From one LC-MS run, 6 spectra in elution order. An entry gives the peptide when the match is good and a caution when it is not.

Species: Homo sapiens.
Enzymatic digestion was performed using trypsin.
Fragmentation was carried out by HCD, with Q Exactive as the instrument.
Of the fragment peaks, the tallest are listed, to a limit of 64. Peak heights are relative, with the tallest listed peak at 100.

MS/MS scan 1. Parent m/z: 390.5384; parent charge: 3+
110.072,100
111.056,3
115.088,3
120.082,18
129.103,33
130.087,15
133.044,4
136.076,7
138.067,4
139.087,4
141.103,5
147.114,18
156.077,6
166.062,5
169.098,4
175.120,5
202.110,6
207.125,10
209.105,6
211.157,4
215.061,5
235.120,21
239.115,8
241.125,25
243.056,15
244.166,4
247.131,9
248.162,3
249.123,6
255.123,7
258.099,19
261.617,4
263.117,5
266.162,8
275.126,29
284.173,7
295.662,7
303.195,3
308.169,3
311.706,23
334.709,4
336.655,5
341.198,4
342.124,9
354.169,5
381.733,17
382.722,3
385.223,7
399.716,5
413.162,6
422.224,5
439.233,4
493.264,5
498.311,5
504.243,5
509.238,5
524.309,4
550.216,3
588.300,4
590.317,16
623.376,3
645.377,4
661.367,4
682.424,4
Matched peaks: 147.114 = y1 +K, 284.173 = y2 +H, 385.223 = y3 +T, 498.311 = y4 +L, 645.377 = y5 +F, 399.716 = y6^2 +H[+15.9949], 275.126 = b2 +HH, 138.067 = b2^2, 263.117 = b4^2 +PH[+15.9949], 336.655 = b5^2 +F, 129.103 = y1-H2O, 130.087 = y1-NH3, 266.162 = y2-H2O, 439.233 = y7-H2O^2, 354.169 = b3-H2O, 247.131 = a2, 110.072 = imm. H, 120.082 = imm. F
Suggested sequence: HHPH[+15.9949]FLTHK
How sure: doubtful

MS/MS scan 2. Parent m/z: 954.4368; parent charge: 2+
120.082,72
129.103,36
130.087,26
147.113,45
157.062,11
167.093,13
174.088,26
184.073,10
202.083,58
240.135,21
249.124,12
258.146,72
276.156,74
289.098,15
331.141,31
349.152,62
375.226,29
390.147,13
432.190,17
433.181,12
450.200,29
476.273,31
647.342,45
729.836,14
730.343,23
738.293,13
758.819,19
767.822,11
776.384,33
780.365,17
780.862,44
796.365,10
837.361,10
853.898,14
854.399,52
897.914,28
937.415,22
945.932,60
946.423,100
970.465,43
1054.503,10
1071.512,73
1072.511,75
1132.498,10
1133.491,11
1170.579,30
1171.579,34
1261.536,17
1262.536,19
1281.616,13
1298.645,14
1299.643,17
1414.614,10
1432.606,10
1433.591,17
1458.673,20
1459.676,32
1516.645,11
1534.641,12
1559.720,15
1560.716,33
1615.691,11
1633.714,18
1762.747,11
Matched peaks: 147.113 = y1 +K, 276.156 = y2 +E, 375.226 = y3 +V, 476.273 = y4 +T, 647.342 = y6 +GN, 776.384 = y7 +E, 970.465 = y8 +H[+57.0215], 1071.512 = y9 +T, 1170.579 = y10 +V, 1298.645 = y11 +Q, 1458.673 = y12 +C[+57.0215], 729.836 = y12^2, 1559.720 = y13 +T, 780.365 = y13^2, 853.898 = y14^2 +F, 202.083 = b2 +NS, 349.152 = b3 +F, 450.200 = b4 +T, 738.293 = b6 +C[+57.0215]Q, 837.361 = b7 +V, 1132.498 = b9 +TH[+57.0215], 1261.536 = b10 +E, 1432.606 = b12 +GN, 129.103 = y1-H2O, 130.087 = y1-NH3, 258.146 = y2-H2O, 1281.616 = y11-NH3, 184.073 = b2-H2O, 331.141 = b3-H2O, 432.190 = b4-H2O, 758.819 = b13-NH3^2, 1615.691 = b14-NH3, 174.088 = a2, 945.932 = prec-NH3^2, 249.124 = internal FT, 289.098 = internal C[+57.0215]Q, 390.147 = internal TC[+57.0215]Q, 120.082 = imm. F, 730.343 = y12^2 13C, 1072.511 = y9 13C, 1171.579 = y10 13C, 1262.536 = b10 13C, 1299.643 = y11 13C, 1459.676 = y12 13C
Suggested sequence: NSFTC[+57.0215]QVTH[+57.0215]EGNTVEK
How sure: fairly confident
Formula: C78H122N24O30S
Explained intensity: 75%

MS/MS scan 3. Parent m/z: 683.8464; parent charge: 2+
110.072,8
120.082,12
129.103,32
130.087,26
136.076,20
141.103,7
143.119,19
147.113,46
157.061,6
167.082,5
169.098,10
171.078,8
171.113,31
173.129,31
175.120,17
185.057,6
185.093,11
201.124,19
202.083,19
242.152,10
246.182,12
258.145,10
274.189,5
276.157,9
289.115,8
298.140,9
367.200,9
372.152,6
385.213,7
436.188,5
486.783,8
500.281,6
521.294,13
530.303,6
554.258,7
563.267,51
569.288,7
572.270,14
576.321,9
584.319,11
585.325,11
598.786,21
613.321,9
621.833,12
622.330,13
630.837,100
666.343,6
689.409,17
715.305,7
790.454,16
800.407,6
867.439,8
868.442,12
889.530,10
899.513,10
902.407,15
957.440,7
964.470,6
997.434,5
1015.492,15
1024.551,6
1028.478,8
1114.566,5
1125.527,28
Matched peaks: 147.113 = y1 +K, 276.157 = y2 +E, 436.188 = y3 +C[+57.0215], 957.440 = y8, 1028.478 = y9 +A, 1125.527 = y10 +P, 563.267 = y10^2, 598.786 = y11^2 +A, 171.113 = b2 +GL, 242.152 = b3 +A, 129.103 = y1-H2O, 130.087 = y1-NH3, 258.145 = y2-H2O, 554.258 = y10-H2O^2, 143.119 = a2
Suggested sequence: GLAPAEISAVC[+57.0215]EK with a sodium ion in place of a proton (+21.982 Da); the site is not settled
How sure: fairly confident
Protein: Stimulator of interferon genes protein (STING1, Q86WV6)

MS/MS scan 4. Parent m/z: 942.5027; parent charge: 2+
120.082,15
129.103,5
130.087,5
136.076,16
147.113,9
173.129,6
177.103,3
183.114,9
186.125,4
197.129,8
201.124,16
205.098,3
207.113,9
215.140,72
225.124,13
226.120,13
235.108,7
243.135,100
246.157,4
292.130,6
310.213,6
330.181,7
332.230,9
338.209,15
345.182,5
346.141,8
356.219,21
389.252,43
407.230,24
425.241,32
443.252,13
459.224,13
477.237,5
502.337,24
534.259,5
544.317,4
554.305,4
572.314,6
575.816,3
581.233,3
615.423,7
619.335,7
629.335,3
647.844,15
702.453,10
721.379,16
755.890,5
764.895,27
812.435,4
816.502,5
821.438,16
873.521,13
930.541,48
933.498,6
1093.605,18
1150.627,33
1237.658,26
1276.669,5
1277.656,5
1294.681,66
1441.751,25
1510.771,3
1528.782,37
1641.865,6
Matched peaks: 147.113 = y1 +K, 332.230 = y2 +K[+57.0215], 389.252 = y3 +G, 502.337 = y4 +L, 615.423 = y5 +L, 702.453 = y6 +S, 816.502 = y7 +N, 873.521 = y8 +G, 930.541 = y9 +G, 1093.605 = y10 +Y, 1150.627 = y11 +G, 575.816 = y11^2, 1237.658 = y12 +S, 619.335 = y12^2, 1294.681 = y13 +G, 647.844 = y13^2, 1441.751 = y14 +F, 721.379 = y14^2, 1528.782 = y15 +S, 764.895 = y15^2, 1641.865 = y16 +I, 821.438 = y16^2, 243.135 = b2 +EI, 356.219 = b3 +I, 443.252 = b4 +S, 129.103 = y1-H2O, 130.087 = y1-NH3, 1276.669 = y13-H2O, 1277.656 = y13-NH3, 1510.771 = y15-H2O, 755.890 = y15-H2O^2, 812.435 = y16-H2O^2, 225.124 = b2-H2O, 338.209 = b3-H2O, 425.241 = b4-H2O, 572.314 = b5-H2O, 629.335 = b6-H2O, 215.140 = a2, 933.498 = prec-H2O^2, 173.129 = internal IS-CO, 177.103 = internal FG-CO, 183.114 = internal IS-H2O, 201.124 = internal IS, 205.098 = internal FG, 207.113 = internal SF-CO, 235.108 = internal SF, 292.130 = internal SFG, 120.082 = imm. F, 136.076 = imm. Y
Suggested sequence: EIISFGSGYGGNSLLGK[+57.0215]K
How sure: fairly confident
Formula: C84H134N22O27
Explained intensity: 89%

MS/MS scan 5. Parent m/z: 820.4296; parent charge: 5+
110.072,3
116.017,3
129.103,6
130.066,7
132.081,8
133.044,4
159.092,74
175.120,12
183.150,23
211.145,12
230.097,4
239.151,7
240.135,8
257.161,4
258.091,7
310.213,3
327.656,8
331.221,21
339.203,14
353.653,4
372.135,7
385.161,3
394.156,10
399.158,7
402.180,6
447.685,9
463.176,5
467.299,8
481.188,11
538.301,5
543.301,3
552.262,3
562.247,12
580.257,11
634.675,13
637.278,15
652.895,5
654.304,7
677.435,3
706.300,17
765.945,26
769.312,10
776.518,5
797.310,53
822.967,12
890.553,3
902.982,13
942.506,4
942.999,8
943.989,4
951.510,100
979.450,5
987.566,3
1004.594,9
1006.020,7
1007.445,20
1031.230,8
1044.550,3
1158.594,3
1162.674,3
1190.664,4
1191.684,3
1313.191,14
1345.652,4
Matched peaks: 175.120 = y1 +R, 331.221 = y2 +R, 543.301 = y4 +PD, 652.895 = y11^2, 765.945 = y13^2 +PE, 822.967 = y14^2 +N, 902.982 = y15^2 +C[+57.0215], 951.510 = y16^2 +P, 634.675 = y16^3, 1044.550 = y17^2 +W, 1158.594 = y19^2 +NN, 1313.191 = y22^2 +PLV, 1031.230 = y26^3, 394.156 = b3 +C[+39.9949]LH, 481.188 = b4 +S, 580.257 = b5 +V, 637.278 = b6 +G, 797.310 = b7 +C[+57.0215], 399.158 = b7^2, 447.685 = b8^2 +P, 1007.445 = b9 +L, 1345.652 = b12 +PLQ, 1006.020 = b18^2, 942.506 = y16-H2O^2, 942.999 = y16-NH3^2, 463.176 = b4-H2O, 562.247 = b5-H2O, 116.017 = a1, 552.262 = a5, 769.312 = a7, 979.450 = a9, 183.150 = internal PL-CO, 211.145 = internal PL, 230.097 = internal C[+57.0215]P-CO, 257.161 = internal QK, 258.091 = internal C[+57.0215]P, 310.213 = internal PLV, 339.203 = internal PLQ, 372.135 = internal PC[+57.0215]N, 467.299 = internal PLQK, 538.301 = internal PLVNN, 677.435 = internal PLPLQK, 110.072 = imm. H, 133.044 = imm. C(cam), 159.092 = imm. W
Suggested sequence: C[+39.9949]LHSVGC[+57.0215]PLPLQKPLVNNWPC[+57.0215]NPELTLIAHLPDRR
How sure: leaning

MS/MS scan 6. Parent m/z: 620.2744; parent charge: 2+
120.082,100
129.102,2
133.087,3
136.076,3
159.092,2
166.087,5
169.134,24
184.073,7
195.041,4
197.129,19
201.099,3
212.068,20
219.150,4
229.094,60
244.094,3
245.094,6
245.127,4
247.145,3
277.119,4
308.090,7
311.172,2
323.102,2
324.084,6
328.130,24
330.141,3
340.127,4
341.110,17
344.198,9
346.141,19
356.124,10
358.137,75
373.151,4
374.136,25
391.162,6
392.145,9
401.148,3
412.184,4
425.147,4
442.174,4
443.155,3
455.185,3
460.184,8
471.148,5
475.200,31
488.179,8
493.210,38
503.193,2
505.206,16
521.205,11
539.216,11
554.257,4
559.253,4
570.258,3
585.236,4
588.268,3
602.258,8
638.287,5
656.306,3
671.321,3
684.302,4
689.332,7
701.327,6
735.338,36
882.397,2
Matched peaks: 166.087 = y1 +F, 392.145 = y3 +D[-18.0106]E, 539.216 = y4 +F, 638.287 = y5 +V, 735.338 = y6 +P, 882.397 = y7 +F, 229.094 = b2 +NN, 358.137 = b3 +E, 505.206 = b4 +F, 602.258 = b5 +P, 701.327 = b6 +V, 277.119 = y2-H2O, 374.136 = y3-H2O, 521.205 = y4-H2O, 212.068 = b2-NH3, 340.127 = b3-H2O, 341.110 = b3-NH3, 488.179 = b4-NH3, 585.236 = b5-NH3, 684.302 = b6-NH3, 201.099 = a2, 330.141 = a3, 169.134 = internal PV-CO, 197.129 = internal PV, 219.150 = internal VF-CO, 244.094 = internal NE, 245.094 = internal FD[-18.0106], 245.127 = internal FP, 247.145 = internal VF, 344.198 = internal FPV, 373.151 = internal NEF-H2O, 391.162 = internal NEF, 570.258 = internal PVFD[-18.0106]E, 120.082 = imm. F
Suggested sequence: NNEFPVFD[-18.0106]EF
How sure: leaning
Alternatives: NNEFPVFDE[-18.0106]F, doubtful
The doubt is over which residue is modified.
Protein: Cyclic GMP-AMP synthase (CGAS, Q8N884)